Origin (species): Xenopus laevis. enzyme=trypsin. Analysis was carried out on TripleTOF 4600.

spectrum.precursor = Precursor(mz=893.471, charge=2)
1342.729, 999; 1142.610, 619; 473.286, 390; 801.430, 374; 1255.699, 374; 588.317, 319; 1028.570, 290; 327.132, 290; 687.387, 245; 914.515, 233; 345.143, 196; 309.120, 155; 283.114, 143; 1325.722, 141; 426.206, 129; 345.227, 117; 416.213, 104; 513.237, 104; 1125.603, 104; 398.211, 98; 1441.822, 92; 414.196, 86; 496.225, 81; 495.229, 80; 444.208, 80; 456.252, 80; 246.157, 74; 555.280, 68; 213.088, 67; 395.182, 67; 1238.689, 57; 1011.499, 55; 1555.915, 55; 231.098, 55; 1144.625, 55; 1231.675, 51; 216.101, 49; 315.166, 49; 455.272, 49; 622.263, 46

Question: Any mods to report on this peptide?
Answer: Nope.

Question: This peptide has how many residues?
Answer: Number of residues: 16.

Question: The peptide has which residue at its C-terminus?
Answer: Arginine, symbol R.

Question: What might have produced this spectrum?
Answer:
1) ETNVSLNNLNVDQVAR, high

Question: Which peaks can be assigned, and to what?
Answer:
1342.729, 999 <y12>; 1142.610, 619 <y10>; 473.286, 390 <y4>; 801.430, 374 <y7>; 1255.699, 374 <y11>; 588.317, 319 <y5>; 1028.570, 290 <y9>; 327.132, 290 <b3-H2O>; 687.387, 245 <y6>; 914.515, 233 <y8>; 345.143, 196 <b3>; 309.120, 155 <?>; 283.114, 143 <?>; 1325.722, 141 <?>; 426.206, 129 <b4-H2O>; 345.227, 117 <y3>; 416.213, 104 <?>; 513.237, 104 <b5-H2O>; 1125.603, 104 <?>; 398.211, 98 <?>; 1441.822, 92 <?>; 414.196, 86 <?>; 496.225, 81 <?>; 495.229, 80 <?>; 444.208, 80 <b4>; 456.252, 80 <y4-NH3>; 246.157, 74 <y2>; 555.280, 68 <?>; 213.088, 67 <b2-H2O>; 395.182, 67 <?>; 1238.689, 57 <?>; 1011.499, 55 <?>; 1555.915, 55 <?>; 231.098, 55 <b2>; 1144.625, 55 <?>; 1231.675, 51 <?>; 216.101, 49 <TN internal>; 315.166, 49 <?>; 455.272, 49 <?>; 622.263, 46 <?>

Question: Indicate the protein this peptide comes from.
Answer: NADH dehydrogenase [ubiquinone] 1 alpha subcomplex subunit 2 (ndufa2.L, A0A1L8GWZ4), residues 75 to 90.

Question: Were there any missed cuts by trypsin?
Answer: Missed sites: 0.